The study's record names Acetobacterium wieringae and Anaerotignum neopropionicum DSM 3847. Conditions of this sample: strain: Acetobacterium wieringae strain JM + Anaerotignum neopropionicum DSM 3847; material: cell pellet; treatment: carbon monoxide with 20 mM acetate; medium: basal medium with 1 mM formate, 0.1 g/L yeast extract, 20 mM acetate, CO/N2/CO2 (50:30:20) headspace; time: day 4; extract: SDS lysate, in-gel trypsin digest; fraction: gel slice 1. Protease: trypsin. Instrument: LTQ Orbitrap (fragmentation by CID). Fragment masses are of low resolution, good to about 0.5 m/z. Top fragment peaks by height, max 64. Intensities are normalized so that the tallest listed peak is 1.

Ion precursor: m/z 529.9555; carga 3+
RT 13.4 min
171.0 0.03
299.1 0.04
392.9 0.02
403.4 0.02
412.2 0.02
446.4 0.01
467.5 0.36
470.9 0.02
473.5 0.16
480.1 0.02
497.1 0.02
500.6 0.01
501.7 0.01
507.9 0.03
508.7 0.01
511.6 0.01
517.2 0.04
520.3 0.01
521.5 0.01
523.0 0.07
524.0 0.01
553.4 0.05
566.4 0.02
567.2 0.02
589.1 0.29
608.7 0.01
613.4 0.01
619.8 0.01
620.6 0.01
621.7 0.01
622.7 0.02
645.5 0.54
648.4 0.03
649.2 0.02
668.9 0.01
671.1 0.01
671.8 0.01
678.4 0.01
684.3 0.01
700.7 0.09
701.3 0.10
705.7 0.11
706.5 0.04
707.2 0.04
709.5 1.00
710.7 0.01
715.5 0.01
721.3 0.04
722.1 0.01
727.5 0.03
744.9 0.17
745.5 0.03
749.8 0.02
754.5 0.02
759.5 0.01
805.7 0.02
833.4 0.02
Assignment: VAQIAM(+15.99)GADKNQVVK
How sure: 0.99
Chemical formula: C67H118N20O22S | Theoretical neutral mass: 1586.8450 Da | Mass error: -0.2 ppm | Bond coverage: 6 of 14 | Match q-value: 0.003 | Protein's organism: Anaerotignum neopropionicum | Observed mass: 1586.845 Da | Termini: one end was not made by the enzyme
Fragment annotation:
171.0,b2
299.1,b3
412.2,b4
467.5,y13-H2O³⁺
473.5,y13³⁺ or y4
497.1,y14³⁺
553.4,y10²⁺
589.1,y11²⁺
645.5,y12²⁺
700.7,y13-H2O²⁺ or y13-NH3²⁺
709.5,y13²⁺
721.3,b14²⁺
744.9,y14²⁺